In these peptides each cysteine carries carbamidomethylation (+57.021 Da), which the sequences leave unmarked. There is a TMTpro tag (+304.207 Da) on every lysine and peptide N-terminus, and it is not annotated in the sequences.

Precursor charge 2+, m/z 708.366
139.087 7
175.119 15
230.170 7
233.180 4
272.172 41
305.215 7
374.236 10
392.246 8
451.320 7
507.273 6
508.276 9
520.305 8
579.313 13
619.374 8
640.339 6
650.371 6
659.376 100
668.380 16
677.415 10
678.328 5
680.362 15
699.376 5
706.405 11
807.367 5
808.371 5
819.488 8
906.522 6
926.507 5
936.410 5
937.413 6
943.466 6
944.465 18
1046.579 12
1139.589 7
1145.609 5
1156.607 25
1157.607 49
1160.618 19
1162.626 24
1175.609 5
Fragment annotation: 175.119 y1+, 272.172 y2+, 305.215 intact tag, 392.246 b1+, 520.305 b2+, 619.374 b3+, 659.376 parent-H3PO4++, 699.376 y7-H3PO4+, 706.405 b4+, 819.488 b5+, 906.522 b6+, 926.507 y9-H3PO4+, 1046.579 b8-H3PO4+
Call: SQVSISAS(ph)PR [near certain]
PTMs: phosphorylation on S8
Formula: C50[13C]7H100N15[15N]2O22P
Explained intensity: 44%
Bonds covered: 8 of 9
From protein: Neuron navigator 2 (NAV2, Q8IVL1)
Location: 1970-1979
Taxon: Homo sapiens
Observed mass: 1414.717 Da
Termini: one end was not made by the enzyme
Order not fixed by the main ion series: A7-S8

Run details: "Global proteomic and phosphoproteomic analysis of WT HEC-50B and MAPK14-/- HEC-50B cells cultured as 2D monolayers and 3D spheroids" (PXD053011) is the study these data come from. Material from Homo sapiens was analysed. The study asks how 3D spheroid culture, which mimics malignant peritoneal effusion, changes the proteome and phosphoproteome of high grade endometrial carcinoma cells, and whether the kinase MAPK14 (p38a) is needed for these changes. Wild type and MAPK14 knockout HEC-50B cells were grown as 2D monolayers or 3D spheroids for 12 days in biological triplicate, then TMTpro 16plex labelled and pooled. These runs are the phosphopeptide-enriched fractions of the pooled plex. Proteins were digested with trypsin. Recorded with HCD fragmentation (instrument: Orbitrap Exploris 480).